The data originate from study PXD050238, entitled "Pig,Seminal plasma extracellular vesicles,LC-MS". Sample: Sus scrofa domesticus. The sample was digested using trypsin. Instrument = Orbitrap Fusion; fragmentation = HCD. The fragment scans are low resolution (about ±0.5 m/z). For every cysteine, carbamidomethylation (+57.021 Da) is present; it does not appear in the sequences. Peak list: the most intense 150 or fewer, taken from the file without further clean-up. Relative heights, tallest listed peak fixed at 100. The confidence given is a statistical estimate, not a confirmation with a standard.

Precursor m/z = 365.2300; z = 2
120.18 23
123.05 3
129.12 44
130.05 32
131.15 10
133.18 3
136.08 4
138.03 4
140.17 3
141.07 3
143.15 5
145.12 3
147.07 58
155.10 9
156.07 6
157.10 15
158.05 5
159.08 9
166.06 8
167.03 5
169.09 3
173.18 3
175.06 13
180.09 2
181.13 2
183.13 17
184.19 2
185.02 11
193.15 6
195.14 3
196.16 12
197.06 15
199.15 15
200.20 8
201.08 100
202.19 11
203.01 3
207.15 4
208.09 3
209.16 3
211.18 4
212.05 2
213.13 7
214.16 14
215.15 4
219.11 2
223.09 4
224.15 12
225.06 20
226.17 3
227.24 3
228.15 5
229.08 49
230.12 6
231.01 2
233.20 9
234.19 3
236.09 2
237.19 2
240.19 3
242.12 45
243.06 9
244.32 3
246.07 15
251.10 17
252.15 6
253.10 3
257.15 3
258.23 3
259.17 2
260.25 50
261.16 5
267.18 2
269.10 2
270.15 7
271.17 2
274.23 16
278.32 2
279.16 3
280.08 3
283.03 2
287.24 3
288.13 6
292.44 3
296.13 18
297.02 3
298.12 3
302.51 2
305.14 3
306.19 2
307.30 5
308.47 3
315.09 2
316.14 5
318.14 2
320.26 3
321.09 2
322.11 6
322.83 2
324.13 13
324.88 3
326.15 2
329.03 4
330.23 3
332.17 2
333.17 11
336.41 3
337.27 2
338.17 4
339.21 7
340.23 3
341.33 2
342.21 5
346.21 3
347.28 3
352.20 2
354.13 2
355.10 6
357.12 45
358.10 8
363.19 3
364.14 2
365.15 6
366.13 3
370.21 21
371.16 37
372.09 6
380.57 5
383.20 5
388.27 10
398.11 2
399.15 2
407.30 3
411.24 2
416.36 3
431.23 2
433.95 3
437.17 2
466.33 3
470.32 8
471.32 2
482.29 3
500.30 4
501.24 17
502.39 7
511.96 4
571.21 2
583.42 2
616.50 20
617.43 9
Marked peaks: 147.07 y1 +K; 260.25 y2 +L; 388.27 y4 +GA; 501.24 y5 +L; 251.10 y5 2+; 229.08 b2 +DL; 342.21 b3 +L; 399.15 b4 +G; 470.32 b5 +A; 583.42 b6 +L; 129.12 y1-H2O; 242.12 y2-H2O; 324.13 b3-H2O; 201.08 a2; 357.12 precursor-NH3 2+; 471.32 b5 isotope; 502.39 y5 isotope
Peptide call: DLLGALK
Reliability: 0.55
Other possibilities: something else (0.45)
Measured neutral mass: 728.445 Da